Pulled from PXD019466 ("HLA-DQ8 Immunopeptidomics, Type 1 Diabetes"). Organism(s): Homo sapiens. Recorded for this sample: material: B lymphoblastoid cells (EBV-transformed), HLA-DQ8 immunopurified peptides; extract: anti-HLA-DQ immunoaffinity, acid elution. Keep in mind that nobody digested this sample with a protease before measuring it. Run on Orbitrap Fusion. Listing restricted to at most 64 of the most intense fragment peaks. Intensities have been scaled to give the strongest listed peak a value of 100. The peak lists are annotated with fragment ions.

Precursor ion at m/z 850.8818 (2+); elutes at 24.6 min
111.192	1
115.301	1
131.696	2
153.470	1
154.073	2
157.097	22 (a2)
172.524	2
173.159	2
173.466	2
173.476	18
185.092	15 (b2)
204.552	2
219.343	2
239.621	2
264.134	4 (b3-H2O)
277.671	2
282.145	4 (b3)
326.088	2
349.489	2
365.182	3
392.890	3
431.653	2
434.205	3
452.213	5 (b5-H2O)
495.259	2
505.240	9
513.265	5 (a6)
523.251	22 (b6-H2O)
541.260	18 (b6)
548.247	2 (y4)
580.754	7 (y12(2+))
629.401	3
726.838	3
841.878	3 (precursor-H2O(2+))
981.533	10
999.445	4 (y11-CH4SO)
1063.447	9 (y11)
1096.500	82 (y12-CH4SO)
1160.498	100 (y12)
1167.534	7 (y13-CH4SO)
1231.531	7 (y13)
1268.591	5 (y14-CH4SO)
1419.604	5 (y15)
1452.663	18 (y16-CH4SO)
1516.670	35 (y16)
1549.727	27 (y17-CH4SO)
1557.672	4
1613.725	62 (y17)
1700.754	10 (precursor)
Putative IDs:
#1 SPPSTAPGGSGAGEERM[Oxidation]P (prob. 90%)
Mods: oxidation on M17
Molecular formula: C68H109N21O28S
Calculated monoisotopic mass: 1699.7472 Da
Mass error: +1.1 ppm
Share of listed intensity explained: 85%
Bonds covered: 7 of 17
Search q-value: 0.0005
Protein match: Interleukin-2 receptor subunit beta (IL2RB, P14784)
Species: Homo sapiens
Observed mass: 1699.749 Da